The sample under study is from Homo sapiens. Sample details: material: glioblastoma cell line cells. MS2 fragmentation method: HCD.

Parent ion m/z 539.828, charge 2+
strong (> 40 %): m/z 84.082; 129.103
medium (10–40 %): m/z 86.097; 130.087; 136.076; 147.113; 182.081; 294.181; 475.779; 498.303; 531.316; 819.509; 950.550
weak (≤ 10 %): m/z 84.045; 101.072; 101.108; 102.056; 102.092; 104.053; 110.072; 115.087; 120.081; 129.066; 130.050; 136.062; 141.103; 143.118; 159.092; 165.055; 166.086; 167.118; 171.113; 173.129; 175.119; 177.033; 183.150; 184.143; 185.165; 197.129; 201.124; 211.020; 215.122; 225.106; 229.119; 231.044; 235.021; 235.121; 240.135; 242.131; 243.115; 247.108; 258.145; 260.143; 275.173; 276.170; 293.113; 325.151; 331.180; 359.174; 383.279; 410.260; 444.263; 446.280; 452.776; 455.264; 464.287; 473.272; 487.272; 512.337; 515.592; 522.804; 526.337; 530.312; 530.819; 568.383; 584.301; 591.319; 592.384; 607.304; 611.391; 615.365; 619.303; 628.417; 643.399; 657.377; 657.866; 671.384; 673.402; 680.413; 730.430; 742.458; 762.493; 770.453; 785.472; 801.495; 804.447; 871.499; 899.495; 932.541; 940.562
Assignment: KMGGIKGLFK 99%
Calculated monoisotopic mass: 1077.6369 Da | Intensity explained: 63% | Protein's organism: Homo sapiens | Measured neutral mass: 1077.641 Da
Assigned peaks:
- y1, 147.113
- y2, 294.181
- y4, 464.287
- y5, 592.384
- y7, 762.493
- y8, 819.509
- y8++, 410.260
- y9, 950.550
- y9++, 475.779
- b2, 260.143
- b5, 487.272
- b6, 615.365
- b8, 785.472
- b9, 932.541
- y1-H2O, 129.103
- y1-NH3, 130.087
- y2-H2O, 276.170
- y4-H2O, 446.280
- b2-H2O, 242.131
- b2-NH3, 243.115
- a1, 101.108
- precursor-H2O++, 530.819
- precursor-NH3++, 531.316
- internal MGGI, 359.174
- imm K-NH3, 84.082
- imm L/I, 86.097
- imm M, 104.053
- imm F, 120.081